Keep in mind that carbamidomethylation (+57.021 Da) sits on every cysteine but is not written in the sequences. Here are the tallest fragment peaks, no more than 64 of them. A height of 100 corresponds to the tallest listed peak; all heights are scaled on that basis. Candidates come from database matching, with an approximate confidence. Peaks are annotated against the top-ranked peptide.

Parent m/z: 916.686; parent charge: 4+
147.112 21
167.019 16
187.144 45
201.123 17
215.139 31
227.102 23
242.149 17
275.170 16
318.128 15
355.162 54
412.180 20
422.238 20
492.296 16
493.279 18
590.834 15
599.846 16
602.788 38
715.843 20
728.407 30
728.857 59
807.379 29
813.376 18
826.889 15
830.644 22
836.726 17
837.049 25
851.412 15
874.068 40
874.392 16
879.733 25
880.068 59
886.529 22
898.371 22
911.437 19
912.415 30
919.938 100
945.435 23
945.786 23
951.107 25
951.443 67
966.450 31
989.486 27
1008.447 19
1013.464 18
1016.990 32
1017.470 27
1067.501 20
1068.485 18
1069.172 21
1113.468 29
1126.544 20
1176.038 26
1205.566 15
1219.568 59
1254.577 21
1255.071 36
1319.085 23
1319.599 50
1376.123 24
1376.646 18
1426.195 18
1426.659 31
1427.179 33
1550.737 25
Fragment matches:
147.112	y1
275.170	y2
422.238	y3
493.279	y4
851.412	y7
966.450	y8
1067.501	y9
602.788	y10++
807.379	y14++
919.938	y17++
1016.990	y19++
1254.577	y24++
836.726	y24+++
1319.085	y25++
879.733	y25+++
951.107	y27+++
201.123	b2
911.437	y17-NH3++
1008.447	y19-NH3++
318.128	internal STE
355.162	internal PEQ
412.180	internal GPEQ
880.068	y25+++ M+1
951.443	y27+++ M+1
1255.071	y24++ M+1
Possible identities:
1. LSSGPEQITLEASSTEGHPGAPSPQHTDQTEAFQK picked at isotope +1 (70%)
Precursor neutral mass: 3662.715 Da (M+1 peak)

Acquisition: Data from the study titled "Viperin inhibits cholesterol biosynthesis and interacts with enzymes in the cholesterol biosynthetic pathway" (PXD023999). Sampled organism(s): Homo sapiens. Sample conditions: strain: HEK293T; material: cells; genotype: 3x-FLAG-viperin overexpression; treatment: anti-FLAG pull-down; extract: anti-FLAG immunoprecipitation. Proteolysis: trypsin. Instrument and fragmentation method: Orbitrap Fusion, HCD.